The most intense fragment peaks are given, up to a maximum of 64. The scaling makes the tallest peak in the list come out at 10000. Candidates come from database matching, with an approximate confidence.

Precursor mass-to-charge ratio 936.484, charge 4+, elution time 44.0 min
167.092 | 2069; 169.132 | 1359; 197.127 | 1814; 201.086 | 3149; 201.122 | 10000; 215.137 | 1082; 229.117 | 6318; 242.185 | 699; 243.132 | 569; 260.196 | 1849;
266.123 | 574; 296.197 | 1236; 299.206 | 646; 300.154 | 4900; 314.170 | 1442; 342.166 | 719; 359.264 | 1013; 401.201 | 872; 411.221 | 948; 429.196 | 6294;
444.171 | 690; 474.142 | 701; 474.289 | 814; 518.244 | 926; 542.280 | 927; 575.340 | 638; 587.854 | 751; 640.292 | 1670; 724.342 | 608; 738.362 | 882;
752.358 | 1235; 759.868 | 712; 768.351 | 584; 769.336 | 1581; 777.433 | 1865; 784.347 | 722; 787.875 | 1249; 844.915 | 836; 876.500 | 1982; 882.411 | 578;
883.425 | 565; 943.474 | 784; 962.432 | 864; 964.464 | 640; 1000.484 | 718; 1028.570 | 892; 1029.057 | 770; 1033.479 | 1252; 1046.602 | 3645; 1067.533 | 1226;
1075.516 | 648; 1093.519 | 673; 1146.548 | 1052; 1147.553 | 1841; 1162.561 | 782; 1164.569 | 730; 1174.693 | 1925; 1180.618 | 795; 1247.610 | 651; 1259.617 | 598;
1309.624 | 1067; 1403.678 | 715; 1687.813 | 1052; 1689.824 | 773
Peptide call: DLAEIFSKEEFH[Carbamidomethyl]ALPVVDNDELKGIVTTTDVIK (prob. 0.85); alternatively other (prob. 0.15)
PTMs: carbamidomethylation on H12; Chemical formula: C168H268N40O56; Monoisotopic mass: 3741.9353 Da; Backbone bonds with an ion: 17 of 32; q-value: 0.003; Protein's organism: Flavobacterium johnsoniae; Observed mass: 3741.907 Da
Fragment ions:
201.122: a2
229.117: b2
429.196: b4
300.154: b3
1046.602: y10
201.086: int. AE
876.500: y8
1174.693: y11
777.433: y7
260.196: y2
197.127: int. PV
640.292: int. PVVDND
314.170: int. LAE
169.132: int. PV-CO
787.875: b13²⁺
296.197: int. PVV
752.358: b12²⁺
215.137: int. EI-CO
1309.624: b11
1687.813: b14
359.264: y3
411.221: int. PVVD
542.280: b5
401.201: a4
474.289: y4
1162.561: b10
587.854: y11²⁺
474.142: int. DNDE
242.185: y2-H2O
444.171: int. VDND
299.206: int. LKG
575.340: y5
266.123: int. H[Carbamidomethyl]A
243.132: int. EI

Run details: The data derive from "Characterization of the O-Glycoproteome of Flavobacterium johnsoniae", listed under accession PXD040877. The sample was sourced from Flavobacterium johnsoniae UW101. Protein cleavage by trypsin. Acquisition instrument: Orbitrap Fusion Lumos.